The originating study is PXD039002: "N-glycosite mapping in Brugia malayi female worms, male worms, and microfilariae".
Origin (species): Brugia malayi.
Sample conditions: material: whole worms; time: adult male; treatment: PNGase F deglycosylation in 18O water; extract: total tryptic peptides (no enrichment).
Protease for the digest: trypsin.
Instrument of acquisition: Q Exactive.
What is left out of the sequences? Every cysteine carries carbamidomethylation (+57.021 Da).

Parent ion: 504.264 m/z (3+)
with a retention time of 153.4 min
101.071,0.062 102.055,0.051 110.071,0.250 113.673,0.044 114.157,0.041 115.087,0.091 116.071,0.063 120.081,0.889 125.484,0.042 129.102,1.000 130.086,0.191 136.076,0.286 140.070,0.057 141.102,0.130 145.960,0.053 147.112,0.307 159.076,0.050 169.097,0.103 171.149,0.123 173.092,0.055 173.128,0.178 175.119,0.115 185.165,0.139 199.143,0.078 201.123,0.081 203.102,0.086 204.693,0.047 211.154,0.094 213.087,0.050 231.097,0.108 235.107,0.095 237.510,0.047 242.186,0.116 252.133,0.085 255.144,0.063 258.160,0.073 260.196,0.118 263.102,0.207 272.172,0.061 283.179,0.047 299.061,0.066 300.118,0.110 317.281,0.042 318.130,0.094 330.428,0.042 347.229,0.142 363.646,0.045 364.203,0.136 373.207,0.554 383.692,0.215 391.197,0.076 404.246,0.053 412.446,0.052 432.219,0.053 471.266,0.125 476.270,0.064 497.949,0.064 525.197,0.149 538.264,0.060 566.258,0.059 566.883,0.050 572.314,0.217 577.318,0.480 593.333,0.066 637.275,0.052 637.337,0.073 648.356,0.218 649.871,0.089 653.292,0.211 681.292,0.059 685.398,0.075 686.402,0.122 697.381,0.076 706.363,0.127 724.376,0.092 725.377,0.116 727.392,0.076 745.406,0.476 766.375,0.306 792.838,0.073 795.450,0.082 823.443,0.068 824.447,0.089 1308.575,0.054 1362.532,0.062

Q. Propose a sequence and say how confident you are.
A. IKFDFDPATESLK
Chance of being right: 0.99
Other candidates: none found

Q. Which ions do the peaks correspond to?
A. 147.11 = y1 | 260.20 = y2 | 347.23 = y3 | 476.27 = y4 | 577.32 = y5 | 648.36 = y6 | 745.41 = y7 | 373.21 = y7++ | 242.19 = b2 | 766.38 = b6 | 383.69 = b6++ | 432.22 = b7++ | 129.10 = y1-H2O | 130.09 = y1-NH3 | 727.39 = y7-H2O | 364.20 = y7-H2O++ | 300.12 = int. TES-H2O | 318.13 = int. TES | 391.20 = int. KFD | 525.20 = int. FDFD | 538.26 = int. KFDF | 102.06 = E immonium | 120.08 = F immonium

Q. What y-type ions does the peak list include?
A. y1, y2, y3, y4, y5, y6 and y7.

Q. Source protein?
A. Bm3963, isoform a (Bm3963, A0A0I9R2V8), residues 94 to 106.

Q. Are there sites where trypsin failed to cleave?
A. 1, located after K2.

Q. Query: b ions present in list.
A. b2, b6 and b7.